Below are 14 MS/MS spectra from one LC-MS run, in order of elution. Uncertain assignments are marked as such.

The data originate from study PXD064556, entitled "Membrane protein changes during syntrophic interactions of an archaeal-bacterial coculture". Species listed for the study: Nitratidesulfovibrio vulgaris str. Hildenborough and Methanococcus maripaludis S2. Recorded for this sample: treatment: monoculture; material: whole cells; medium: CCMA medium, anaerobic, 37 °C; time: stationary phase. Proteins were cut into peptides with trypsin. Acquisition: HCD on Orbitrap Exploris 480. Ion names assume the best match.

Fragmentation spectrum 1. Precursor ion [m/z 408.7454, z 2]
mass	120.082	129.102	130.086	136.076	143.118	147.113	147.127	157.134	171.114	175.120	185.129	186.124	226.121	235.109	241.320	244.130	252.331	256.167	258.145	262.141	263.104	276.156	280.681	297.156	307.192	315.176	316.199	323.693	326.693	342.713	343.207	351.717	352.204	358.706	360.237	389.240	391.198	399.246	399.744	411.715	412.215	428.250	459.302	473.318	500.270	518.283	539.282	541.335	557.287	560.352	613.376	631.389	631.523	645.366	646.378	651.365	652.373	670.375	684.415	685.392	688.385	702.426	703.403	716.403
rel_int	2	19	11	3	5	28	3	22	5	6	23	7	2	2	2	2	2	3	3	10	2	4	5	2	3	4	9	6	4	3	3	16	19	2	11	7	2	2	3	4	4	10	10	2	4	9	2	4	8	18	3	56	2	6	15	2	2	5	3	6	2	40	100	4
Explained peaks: 129.102 y1-H2O; 130.086 y1-NH3; 143.118 a2; 147.113 y1; 171.114 b2; 186.124 internal GK; 258.145 y2-H2O; 276.156 y2; 315.176 y5-NH3^2+; 323.693 y5^2+; 352.204 y6^2+; 389.240 y3; 399.744 precursor-H2O^2+; 428.250 b4; 500.270 y4-H2O; 518.283 y4; 541.335 b5; 646.378 y5; 652.373 b6-H2O; 670.375 b6; 685.392 y6-H2O; 703.403 y6
Leading candidate: IGKEIEK
Est. probability: 0.50
Other candidates: LGKEIEK, 0.50
I/L variants: identical fragment masses.
Probable second peptide in the scan: IAATVGKR (2+), giving 175.120 y1; 185.129 b2; 256.167 b3; 360.237 y3; 459.302 y4; 560.352 y5; 631.389 y6; 702.426 y7

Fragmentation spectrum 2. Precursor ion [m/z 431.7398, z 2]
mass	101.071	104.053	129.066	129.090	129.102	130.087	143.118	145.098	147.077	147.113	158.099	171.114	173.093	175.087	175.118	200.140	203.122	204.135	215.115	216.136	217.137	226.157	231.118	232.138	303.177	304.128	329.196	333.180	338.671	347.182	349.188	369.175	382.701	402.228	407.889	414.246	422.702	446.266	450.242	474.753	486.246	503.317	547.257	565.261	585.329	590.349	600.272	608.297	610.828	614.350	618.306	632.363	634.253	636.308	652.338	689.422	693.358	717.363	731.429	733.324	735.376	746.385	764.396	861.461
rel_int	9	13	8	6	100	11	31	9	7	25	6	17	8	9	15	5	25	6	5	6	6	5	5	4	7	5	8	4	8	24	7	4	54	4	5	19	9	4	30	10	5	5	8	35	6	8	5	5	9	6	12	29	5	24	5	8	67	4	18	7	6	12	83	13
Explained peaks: no assignments
Leading candidate: unidentified

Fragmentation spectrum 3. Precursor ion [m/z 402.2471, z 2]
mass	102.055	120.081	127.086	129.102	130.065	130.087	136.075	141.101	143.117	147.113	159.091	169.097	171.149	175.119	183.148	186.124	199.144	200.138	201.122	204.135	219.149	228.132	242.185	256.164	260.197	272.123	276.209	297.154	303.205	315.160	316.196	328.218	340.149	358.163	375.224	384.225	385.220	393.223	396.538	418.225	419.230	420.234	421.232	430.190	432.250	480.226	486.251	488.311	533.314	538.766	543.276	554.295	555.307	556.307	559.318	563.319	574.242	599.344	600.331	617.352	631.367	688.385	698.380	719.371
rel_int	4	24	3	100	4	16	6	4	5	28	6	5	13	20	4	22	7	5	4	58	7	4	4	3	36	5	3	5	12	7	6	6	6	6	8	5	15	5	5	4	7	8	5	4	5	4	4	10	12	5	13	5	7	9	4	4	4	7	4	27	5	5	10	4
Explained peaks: no assignments
Leading candidate: no peptide assigned

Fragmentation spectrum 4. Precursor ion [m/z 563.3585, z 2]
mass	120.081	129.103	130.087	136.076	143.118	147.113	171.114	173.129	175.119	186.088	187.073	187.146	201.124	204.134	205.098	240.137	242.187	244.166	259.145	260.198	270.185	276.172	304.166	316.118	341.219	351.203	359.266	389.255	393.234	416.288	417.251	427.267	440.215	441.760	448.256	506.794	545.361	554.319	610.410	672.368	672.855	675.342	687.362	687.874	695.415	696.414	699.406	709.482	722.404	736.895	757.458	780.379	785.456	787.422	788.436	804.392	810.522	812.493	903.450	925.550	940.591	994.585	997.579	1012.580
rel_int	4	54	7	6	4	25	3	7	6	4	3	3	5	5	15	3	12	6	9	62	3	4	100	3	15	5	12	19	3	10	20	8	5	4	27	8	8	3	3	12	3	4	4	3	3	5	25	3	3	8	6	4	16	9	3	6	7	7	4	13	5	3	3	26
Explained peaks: 129.103 y1-H2O; 130.087 y1-NH3; 147.113 y1; 242.187 y2-H2O; 260.198 y2; 359.266 y3; 440.215 internal PNEV; 699.406 y6; 812.493 y7; 940.591 y8
Leading candidate: GKKIPNEVIK
Est. probability: 0.80
Other candidates: other, 0.20
Probable second peptide in the scan: ISDTVRIPPK (2+), giving 201.124 b2; 244.166 y2; 341.219 y3; 610.410 y5; 672.368 b6; 785.456 b7; 810.522 y7; 925.550 y8; 1012.580 y9

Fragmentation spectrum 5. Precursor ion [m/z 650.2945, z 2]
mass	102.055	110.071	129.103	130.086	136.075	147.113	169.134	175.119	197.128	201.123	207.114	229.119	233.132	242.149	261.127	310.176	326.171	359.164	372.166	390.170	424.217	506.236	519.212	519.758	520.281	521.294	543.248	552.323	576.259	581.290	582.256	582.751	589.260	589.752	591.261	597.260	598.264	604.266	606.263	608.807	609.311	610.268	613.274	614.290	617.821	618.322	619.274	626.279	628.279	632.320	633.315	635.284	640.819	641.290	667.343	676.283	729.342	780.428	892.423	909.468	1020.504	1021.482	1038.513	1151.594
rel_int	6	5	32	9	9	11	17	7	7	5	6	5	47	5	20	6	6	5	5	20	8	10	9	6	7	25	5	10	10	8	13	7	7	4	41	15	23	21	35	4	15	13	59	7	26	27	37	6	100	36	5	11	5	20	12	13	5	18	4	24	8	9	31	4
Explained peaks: no assignments
Leading candidate: not identified

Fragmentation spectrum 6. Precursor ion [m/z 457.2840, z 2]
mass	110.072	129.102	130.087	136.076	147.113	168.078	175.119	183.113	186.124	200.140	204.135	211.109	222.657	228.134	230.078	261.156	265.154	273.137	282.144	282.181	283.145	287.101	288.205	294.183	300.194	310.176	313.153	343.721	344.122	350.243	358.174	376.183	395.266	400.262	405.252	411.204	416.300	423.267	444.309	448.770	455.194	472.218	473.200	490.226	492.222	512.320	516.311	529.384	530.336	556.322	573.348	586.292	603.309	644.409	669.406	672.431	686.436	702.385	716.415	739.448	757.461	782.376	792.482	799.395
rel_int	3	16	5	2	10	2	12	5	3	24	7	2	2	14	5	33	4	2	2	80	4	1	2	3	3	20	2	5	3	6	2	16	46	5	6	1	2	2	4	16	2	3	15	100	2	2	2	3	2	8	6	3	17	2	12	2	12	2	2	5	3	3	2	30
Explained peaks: 175.119 y1; 200.140 a2; 211.109 b2-NH3; 228.134 b2; 343.721 y5^2+; 400.262 y6^2+; 444.309 y3; 448.770 precursor-NH3^2+; 512.320 internal IELR; 556.322 y4-NH3; 573.348 y4; 669.406 y5-NH3; 686.436 y5; 739.448 b6
Leading candidate: NIIELRR
Est. probability: 0.85
Other candidates: other, 0.15
Modifications: none | Elemental formula: C39H72N14O11 | Bonds covered: 5 of 6 | From protein: Putative asparagine synthetase [glutamine-hydrolyzing] (asnB, Q6LYS0) | Location: 153-159 | Species: Methanococcus maripaludis

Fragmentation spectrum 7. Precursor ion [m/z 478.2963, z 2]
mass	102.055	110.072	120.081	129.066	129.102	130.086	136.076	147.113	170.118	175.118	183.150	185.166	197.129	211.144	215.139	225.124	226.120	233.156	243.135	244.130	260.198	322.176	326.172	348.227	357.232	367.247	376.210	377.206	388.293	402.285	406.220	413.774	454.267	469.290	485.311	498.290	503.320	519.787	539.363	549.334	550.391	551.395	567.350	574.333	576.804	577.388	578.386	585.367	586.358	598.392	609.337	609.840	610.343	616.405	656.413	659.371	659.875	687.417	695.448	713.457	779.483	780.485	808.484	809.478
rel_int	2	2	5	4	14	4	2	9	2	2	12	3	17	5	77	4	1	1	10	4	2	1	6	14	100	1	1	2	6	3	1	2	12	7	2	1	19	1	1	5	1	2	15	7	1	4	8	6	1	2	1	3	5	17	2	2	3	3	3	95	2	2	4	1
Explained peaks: 102.055 a1; 129.102 y1-H2O; 130.086 y1-NH3; 147.113 y1; 183.150 internal IP-CO; 211.144 internal IP; 215.139 a2; 225.124 b2-H2O; 243.135 b2; 244.130 internal DK; 260.198 y2; 322.176 b3-H2O; 326.172 internal PID; 348.227 y6-H2O^2+; 357.232 y6^2+; 388.293 y3; 413.774 y7^2+; 454.267 internal PIDK; 469.290 precursor-H2O^2+; 485.311 y4-H2O; 503.320 y4; 567.350 internal PIDKL; 598.392 y5-H2O; 616.405 y5; 695.448 y6-H2O; 713.457 y6; 809.478 b7
Leading candidate: EIPIDKLK
Est. probability: 0.99
Modifications: none | Elemental formula: C44H78N10O13 | Bonds covered: 7 of 7 | From protein: Type-2 serine--tRNA ligase (serS, O30520) | Location: 293-300 | Species: Methanococcus maripaludis

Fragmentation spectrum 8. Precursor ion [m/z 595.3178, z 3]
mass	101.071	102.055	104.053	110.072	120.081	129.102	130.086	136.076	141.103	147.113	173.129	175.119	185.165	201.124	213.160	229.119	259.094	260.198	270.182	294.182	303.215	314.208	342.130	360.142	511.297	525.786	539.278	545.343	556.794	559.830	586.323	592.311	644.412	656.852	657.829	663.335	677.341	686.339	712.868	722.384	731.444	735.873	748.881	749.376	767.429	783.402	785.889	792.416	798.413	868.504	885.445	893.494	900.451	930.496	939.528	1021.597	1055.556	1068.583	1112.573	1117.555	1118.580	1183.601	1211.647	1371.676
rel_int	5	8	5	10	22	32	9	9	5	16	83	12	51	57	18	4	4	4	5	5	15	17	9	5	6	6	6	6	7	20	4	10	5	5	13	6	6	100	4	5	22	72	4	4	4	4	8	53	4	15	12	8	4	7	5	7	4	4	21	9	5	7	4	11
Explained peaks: no assignments
Leading candidate: unassigned

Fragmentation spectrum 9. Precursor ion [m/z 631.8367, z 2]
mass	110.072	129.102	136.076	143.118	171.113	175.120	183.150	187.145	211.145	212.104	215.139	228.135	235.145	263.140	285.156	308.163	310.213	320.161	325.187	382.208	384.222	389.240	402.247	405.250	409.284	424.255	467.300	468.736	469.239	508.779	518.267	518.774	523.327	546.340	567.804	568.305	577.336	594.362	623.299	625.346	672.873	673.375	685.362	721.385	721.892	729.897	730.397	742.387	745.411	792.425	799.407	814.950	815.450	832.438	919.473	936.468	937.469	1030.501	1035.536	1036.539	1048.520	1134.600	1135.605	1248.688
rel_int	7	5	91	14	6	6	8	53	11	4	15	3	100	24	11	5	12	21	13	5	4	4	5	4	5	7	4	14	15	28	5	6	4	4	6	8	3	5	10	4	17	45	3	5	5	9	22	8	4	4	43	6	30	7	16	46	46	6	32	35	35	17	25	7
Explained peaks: 129.102 y1-H2O; 187.145 a2; 215.139 b2; 389.240 y3; 745.411 y6; 832.438 y7; 919.473 y8; 1030.501 y9-H2O; 1048.520 y9
Leading candidate: TIESSINELEK
Est. probability: 0.60
Other candidates: other, 0.40
Probable second peptide in the scan: YVGINPIVVHGGGPEINR (3+), giving 175.120 y1; 263.140 b2; 320.161 b3; 402.247 y3; 685.362 y6; 742.387 y7; 799.407 y8; 936.468 y9; 1035.536 y10; 1134.600 y11

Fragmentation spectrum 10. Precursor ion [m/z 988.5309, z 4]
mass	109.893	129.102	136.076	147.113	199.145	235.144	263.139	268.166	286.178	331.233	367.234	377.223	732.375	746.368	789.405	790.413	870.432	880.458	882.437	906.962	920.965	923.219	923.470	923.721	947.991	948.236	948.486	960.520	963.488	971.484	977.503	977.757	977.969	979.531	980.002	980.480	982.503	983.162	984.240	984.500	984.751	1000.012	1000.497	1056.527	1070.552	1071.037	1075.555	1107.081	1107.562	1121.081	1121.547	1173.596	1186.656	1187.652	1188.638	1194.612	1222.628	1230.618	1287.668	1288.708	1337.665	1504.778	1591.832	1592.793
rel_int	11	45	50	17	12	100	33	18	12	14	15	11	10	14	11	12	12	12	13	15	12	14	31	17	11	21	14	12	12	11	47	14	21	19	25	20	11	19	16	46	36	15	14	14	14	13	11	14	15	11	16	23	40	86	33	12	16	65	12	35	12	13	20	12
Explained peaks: no assignments
Leading candidate: no peptide assigned

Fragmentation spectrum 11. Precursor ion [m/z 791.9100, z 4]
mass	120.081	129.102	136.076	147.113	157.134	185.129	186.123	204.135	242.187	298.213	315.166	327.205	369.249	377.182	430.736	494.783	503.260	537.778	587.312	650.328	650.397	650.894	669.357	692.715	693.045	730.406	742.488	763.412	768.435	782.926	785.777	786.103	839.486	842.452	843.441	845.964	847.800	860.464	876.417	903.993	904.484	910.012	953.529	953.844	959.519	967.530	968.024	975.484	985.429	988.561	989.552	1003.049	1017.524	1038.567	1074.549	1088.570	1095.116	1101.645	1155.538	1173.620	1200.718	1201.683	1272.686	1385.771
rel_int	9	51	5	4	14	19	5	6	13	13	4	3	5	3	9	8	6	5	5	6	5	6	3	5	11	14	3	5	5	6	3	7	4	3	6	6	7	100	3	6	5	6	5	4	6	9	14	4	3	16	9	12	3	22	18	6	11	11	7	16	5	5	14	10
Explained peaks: no assignments
Leading candidate: none found
Part of the spectrum fits: ALIAADKFEDVVLKPLFGNQGK (3+), giving 147.113 y1; 185.129 b2; 204.135 y2; 298.213 b3; 369.249 b4; 503.260 y5; 650.328 y6; 763.412 y7; 860.464 y8; 959.519 b9; 988.561 y9; 1074.549 b10; 1101.645 y10; 1173.620 b11; 1200.718 y11; 1272.686 b12; 1385.771 b13

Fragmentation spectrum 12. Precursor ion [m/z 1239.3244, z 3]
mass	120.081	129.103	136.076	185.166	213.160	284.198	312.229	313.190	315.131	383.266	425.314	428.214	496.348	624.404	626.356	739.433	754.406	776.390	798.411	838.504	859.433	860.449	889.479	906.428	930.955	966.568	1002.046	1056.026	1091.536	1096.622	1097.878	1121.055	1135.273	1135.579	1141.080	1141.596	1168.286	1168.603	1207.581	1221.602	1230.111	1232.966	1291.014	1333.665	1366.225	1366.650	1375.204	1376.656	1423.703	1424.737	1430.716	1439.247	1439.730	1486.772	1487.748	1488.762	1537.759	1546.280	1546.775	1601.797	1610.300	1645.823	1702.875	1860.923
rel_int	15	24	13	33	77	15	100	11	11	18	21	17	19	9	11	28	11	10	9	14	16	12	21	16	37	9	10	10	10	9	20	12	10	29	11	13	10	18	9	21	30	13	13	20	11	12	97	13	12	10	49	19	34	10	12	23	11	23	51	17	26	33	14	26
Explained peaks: no assignments
Leading candidate: unassigned

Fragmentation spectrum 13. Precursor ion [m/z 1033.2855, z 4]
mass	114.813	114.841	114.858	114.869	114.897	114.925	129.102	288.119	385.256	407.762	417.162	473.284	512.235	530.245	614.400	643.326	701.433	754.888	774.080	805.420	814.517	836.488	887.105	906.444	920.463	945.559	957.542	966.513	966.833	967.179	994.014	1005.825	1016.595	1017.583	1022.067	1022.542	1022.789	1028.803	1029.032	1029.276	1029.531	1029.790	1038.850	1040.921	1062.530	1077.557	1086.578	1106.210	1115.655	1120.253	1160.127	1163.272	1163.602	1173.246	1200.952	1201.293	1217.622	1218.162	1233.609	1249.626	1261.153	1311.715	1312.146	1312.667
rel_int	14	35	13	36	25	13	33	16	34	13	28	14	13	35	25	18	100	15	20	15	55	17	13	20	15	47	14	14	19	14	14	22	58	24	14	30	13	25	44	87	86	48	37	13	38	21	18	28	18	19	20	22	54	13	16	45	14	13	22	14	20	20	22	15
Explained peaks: no assignments
Leading candidate: no peptide assigned

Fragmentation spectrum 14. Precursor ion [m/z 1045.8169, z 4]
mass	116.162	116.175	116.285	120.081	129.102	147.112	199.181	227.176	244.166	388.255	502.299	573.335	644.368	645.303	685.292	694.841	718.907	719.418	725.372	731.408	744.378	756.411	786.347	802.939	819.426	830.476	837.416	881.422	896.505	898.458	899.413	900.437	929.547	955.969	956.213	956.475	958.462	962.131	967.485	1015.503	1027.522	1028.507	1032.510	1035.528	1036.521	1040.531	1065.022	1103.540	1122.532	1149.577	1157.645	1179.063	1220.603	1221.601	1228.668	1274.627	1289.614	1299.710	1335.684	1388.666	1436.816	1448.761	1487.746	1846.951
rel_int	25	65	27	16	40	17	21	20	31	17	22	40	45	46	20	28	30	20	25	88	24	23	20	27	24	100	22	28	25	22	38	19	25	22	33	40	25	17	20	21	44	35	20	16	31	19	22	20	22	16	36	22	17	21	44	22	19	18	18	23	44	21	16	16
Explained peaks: no assignments
Leading candidate: none found